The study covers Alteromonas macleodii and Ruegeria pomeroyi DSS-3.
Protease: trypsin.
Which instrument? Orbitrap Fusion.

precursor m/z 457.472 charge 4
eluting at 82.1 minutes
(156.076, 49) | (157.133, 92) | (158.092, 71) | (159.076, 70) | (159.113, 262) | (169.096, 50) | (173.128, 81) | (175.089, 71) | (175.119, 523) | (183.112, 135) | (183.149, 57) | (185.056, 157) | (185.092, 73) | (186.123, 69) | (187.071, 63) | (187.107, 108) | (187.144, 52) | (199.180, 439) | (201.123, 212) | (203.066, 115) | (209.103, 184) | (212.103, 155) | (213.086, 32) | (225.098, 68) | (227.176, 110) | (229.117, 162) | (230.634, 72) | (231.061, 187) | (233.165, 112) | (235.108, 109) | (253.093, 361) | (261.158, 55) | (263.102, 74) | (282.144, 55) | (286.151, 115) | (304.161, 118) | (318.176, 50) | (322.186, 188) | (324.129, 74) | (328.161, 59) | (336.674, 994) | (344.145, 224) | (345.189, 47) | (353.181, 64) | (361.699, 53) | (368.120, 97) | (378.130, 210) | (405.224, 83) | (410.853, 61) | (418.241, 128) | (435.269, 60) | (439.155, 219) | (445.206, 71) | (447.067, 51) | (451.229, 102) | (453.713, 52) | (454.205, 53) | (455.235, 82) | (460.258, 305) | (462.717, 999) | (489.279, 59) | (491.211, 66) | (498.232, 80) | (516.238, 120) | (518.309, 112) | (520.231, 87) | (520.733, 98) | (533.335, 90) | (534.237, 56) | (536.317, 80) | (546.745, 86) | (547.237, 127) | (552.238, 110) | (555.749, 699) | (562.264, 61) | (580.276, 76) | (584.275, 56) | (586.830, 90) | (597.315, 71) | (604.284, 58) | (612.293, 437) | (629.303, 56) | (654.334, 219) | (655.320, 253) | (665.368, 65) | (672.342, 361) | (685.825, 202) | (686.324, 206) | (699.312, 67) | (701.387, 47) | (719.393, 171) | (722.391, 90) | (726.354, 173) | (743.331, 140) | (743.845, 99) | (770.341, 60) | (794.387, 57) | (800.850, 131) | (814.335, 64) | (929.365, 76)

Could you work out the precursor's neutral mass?
That works out to 1825.859 Da: (m/z − 1.00728) × 4.

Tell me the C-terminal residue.
Arginine, R.

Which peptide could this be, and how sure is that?
ILDDFIADHDPDRER (99%)

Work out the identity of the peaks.
462.717 = y7^2 | 336.674 = y5^2 | 555.749 = y9^2 | 175.119 = y1 | 199.180 = a2 | 612.293 = y10^2 | 253.093 = internal-DH | 672.342 = y5 | 460.258 = y3 | 655.320 = y5-NH3 | 344.145 = internal-LDD | 439.155 = internal-ADHD | 654.334 = y5-H2O | 201.123 = internal-LD-CO | 378.130 = internal-DDF | 686.324 = y11^2 13C | 685.825 = y11^2 | 231.061 = internal-DD | 229.117 = internal-LD | 800.850 = y13^2 | 547.237 = y9-NH3^2 | 304.161 = y2 | 203.066 = internal-DD-CO | 286.151 = y2-H2O | 233.165 = internal-FI-CO | 227.176 = b2 | 235.108 = internal-DF-CO | 520.733 = y8^2 13C | 368.120 = internal-DHD | 520.231 = y8^2 | 546.745 = y9-H2O^2 | 498.232 = internal-PDRE | 263.102 = internal-DF | 324.129 = internal-ADH | 230.634 = y3^2 | 158.092 = y1-NH3 | 159.076 = internal-AD-CO | 225.098 = internal-DH-CO | 491.211 = internal-LDDF | 187.071 = internal-AD | 770.341 = y6-NH3 | 328.161 = y5-NH3^2 | 534.237 = y13^3 | 261.158 = internal-FI | 454.205 = y7-NH3^2 | 453.713 = y7-H2O^2
Probably mixed in: DPPHSIFPNVGPIHGNK (4+), giving 213.086 = b2 | 318.176 = y3 | 455.235 = y4 | 665.368 = y6 | 722.391 = y7 | 794.387 = b7